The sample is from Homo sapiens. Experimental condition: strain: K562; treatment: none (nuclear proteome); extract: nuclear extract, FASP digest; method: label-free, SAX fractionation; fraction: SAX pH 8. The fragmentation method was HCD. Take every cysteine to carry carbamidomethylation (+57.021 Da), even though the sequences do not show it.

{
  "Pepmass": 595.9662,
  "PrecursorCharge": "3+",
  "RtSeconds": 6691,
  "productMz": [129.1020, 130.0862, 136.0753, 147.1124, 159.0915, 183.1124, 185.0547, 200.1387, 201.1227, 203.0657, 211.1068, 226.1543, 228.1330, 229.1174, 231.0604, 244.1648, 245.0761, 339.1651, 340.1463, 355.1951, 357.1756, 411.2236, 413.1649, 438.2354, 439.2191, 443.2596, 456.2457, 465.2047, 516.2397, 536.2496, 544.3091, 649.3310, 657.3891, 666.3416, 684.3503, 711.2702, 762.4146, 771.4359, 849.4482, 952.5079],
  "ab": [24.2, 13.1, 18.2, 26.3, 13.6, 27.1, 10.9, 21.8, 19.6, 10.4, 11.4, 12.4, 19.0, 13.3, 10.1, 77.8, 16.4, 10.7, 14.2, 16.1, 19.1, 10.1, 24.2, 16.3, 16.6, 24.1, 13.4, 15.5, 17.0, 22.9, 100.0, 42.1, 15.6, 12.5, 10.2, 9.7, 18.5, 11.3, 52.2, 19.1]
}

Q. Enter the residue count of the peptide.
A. 16 residues in total.

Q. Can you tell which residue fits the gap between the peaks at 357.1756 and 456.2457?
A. Observed difference: 99.0701. Matching residue: valine (V). Residue mass: 99.0684.

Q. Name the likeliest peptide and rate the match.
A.
1. QVEVLDESDNITAQPK - 99%

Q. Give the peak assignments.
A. 129.1020 [y1-H2O]; 130.0862 [y1-NH3]; 147.1124 [y1]; 185.0547 [internal-SD-H2O]; 200.1387 [a2]; 201.1227 [internal-VE-CO]; 203.0657 [internal-SD]; 211.1068 [b2-NH3]; 226.1543 [y2-H2O]; 228.1330 [b2]; 229.1174 [internal-VE]; 244.1648 [y2]; 245.0761 [internal-DE]; 339.1651 [b3-H2O]; 340.1463 [b3-NH3]; 355.1951 [y3-NH3]; 357.1756 [b3]; 438.2354 [b4-H2O]; 439.2191 [b4-NH3]; 443.2596 [y4]; 456.2457 [b4]; 544.3091 [y5]; 657.3891 [y6]; 666.3416 [b6-H2O]; 684.3503 [b6]; 771.4359 [y7]

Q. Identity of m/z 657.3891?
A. m/z 657.3891 is labelled y6, which refers to the last 6 residues (ITAQPK), charge 1+.

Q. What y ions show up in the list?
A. y1, y2, y4, y5, y6 and y7.

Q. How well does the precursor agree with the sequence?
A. m/z (calc) = 595.9670; error = -1.4 ppm.